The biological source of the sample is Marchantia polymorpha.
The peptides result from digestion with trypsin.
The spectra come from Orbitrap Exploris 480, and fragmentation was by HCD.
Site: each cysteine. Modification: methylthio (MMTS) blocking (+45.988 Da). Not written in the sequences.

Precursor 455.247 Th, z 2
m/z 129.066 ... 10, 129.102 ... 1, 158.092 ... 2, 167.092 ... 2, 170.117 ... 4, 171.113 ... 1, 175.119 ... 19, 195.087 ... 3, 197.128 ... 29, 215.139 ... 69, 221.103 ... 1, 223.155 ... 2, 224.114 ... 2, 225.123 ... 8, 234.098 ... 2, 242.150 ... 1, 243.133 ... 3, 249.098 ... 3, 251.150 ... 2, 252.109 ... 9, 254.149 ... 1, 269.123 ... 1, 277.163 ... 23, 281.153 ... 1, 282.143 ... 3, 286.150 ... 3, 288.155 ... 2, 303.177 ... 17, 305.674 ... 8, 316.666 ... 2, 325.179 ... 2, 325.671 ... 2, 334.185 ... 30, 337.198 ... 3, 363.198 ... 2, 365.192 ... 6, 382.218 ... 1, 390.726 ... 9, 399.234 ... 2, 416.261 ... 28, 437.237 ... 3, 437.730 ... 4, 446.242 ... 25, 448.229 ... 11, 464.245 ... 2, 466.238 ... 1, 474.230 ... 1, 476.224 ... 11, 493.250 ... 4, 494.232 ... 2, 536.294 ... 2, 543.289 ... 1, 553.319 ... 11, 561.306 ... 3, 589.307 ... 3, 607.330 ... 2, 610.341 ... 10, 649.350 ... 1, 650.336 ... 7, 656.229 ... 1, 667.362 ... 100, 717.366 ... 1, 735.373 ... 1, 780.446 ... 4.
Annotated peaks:
158.09: y1-17
167.09: internal GH-28
171.11: internal IG
175.12: y1
195.09: internal GH
215.14: a2
223.16: internal HL-28
225.12: b2-18
242.15: internal LQ
243.13: b2
251.15: internal HL
252.11: internal GGH
277.16: y4(2+)
282.14: b3-18
286.15: y2-17
303.18: y2
305.67: y5(2+)
325.67: y6-17(2+)
334.19: y6(2+)
365.19: internal IGGH
390.73: y7(2+)
399.23: y3-17
416.26: y3
446.24: precursor-18(2+)
466.24: a5
476.22: b5-18
494.23: b5
536.29: y4-17
553.32: y4
589.31: b6-18
610.34: y5
650.34: y6-17
667.36: y6
717.37: b7-18
735.37: b7
780.45: y7
Best hit: EIGGHLQR
Confidence in the match: 0.99
Modifications: none | Molecular formula: C38H64N14O12 | Explained intensity: 81% | Bond coverage: 7 of 7 | Protein match: LysM domain-containing protein (AXG93_4448s1050, A0A176VD03) | Residues the ladder does not order: none